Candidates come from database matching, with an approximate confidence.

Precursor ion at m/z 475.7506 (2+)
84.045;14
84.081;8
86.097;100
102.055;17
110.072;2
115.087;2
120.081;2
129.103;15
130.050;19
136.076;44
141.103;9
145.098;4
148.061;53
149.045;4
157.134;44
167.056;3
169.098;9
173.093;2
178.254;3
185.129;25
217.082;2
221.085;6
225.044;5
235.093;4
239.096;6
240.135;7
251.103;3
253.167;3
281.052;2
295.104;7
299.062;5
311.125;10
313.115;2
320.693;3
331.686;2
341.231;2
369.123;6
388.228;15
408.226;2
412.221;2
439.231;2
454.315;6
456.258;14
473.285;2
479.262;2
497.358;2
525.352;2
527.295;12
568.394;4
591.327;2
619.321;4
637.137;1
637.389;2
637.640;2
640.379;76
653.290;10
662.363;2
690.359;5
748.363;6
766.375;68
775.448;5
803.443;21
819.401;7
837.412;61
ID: LALRADYE 99%
Elemental formula: C42H67N11O14; Monoisotopic mass: 949.4869 Da; Precursor error: -0.3 ppm; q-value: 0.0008; Order not shown by the fragments: none
Labelled peaks: imm. E-H2O 84.045 | imm. L/I 86.097 | imm. E 102.055 | y1-H2O 130.050 | imm. Y 136.076 | y1 148.061 | a2 157.134 | b2 185.129 | y2 311.125 | b6^2+ 320.693 | internal ALR 341.231 | b4 454.315 | internal LRAD 456.258 | a5 497.358 | b5 525.352 | b6 640.379 | y5 653.290 | y6-H2O 748.363 | y6 766.375 | a7 775.448 | b7 803.443 | y7-H2O 819.401 | y7 837.412

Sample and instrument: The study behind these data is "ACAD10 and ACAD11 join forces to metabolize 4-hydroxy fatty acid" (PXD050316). Derived from Homo sapiens. Conditions of this sample: material: cell lysate affinity pull-down; extract: anti-HA pull-down. For digestion, Glu-C was used. The fragmentation method was HCD, and the measurements were made on Orbitrap Fusion Lumos.